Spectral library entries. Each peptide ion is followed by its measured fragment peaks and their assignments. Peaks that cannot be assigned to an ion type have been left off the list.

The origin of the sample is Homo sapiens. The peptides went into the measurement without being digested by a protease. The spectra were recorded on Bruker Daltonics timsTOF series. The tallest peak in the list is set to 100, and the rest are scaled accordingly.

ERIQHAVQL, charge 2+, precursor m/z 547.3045
peak 1093.592 I=100 <precursor>, peak 834.448 I=80 <b7>, peak 735.384 I=66 <b6>, peak 664.347 I=47 <b5>, peak 806.456 I=38 <a7>, peak 962.507 I=31 <b8>
peak 527.287 I=25 <b4>, peak 636.351 I=18 <a5>, peak 707.386 I=17 <a6>, peak 934.512 I=9 <a8>, peak 538.299 I=6 <precursor-H2O^2+>, peak 816.429 I=5 <b7-H2O>
peak 567.318 I=5 <y5>, peak 717.358 I=5 <b6-H2O>, peak 945.476 I=4 <b8-NH3>, peak 499.293 I=4 <a4>, peak 242.143 I=3 <y2-H2O>, peak 260.154 I=3 <y2>
Chance of being right: 99%

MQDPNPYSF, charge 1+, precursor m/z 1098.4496
peak 724.326 I=100 <y6>, peak 513.228 I=57 <y4>, peak 846.341 I=35 <b7>, peak 1081.447 I=33 <precursor-NH3>, peak 586.224 I=33 <b5>, peak 933.376 I=31 <b8>
peak 839.351 I=28 <y7>, peak 375.126 I=26 <b3>, peak 915.354 I=14 <b8-H2O>, peak 472.180 I=12 <b4>, peak 559.246 I=11 <internal PNPYS>, peak 627.266 I=10 <y5>
peak 1080.427 I=9 <precursor-H2O>, peak 569.200 I=9 <b5-NH3>, peak 495.214 I=8 <y4-H2O>, peak 327.123 I=7 <internal DPN>, peak 348.152 I=6 <internal PYS>, peak 916.372 I=5 <b8-H2O isotope>
peak 683.279 I=5 <b6>, peak 829.301 I=5 <b7-NH3>, peak 707.305 I=4 <y6-NH3>
Chance of being right: 99%

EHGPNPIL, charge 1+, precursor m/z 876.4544
peak 858.441 I=100 <precursor-H2O>, peak 745.357 I=53 <b7>, peak 610.353 I=38 <y6>, peak 535.220 I=33 <b5>, peak 517.211 I=26 <b5-H2O>, peak 614.269 I=23 <b6-H2O>
peak 553.334 I=20 <y5>, peak 727.337 I=17 <b7-H2O>, peak 342.237 I=17 <y3>, peak 717.362 I=10 <a7>, peak 747.411 I=9 <y7>, peak 422.234 I=8 <internal PNPI>
peak 518.196 I=7 <b5-NH3>, peak 507.227 I=6 <a5>, peak 366.176 I=6 <internal GPNP>, peak 632.273 I=4 <b6>, peak 593.323 I=3 <y6-NH3>, peak 324.134 I=2 <b3>
Chance of being right: 99%

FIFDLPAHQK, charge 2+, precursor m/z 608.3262
peak 955.493 I=100 <y8>, peak 580.315 I=48 <y5>, peak 808.424 I=37 <y7>, peak 693.396 I=31 <y6>, peak 412.225 I=9 <y3>, peak 523.250 I=9 <b4>
peak 809.414 I=8 <y7 isotope>, peak 233.160 I=6 <a2>, peak 1068.582 I=6 <y9>, peak 376.182 I=5 <internal IFD>, peak 937.481 I=4 <y8-H2O>, peak 483.262 I=4 <y4>
peak 434.205 I=3 <internal PAHQ>, peak 419.232 I=2 <internal LPAH>, peak 261.156 I=2 <b2>, peak 306.155 I=1 <internal PAH>, peak 263.098 I=1 <internal FD>, peak 489.267 I=1 <internal IFDL>
Chance of being right: 99%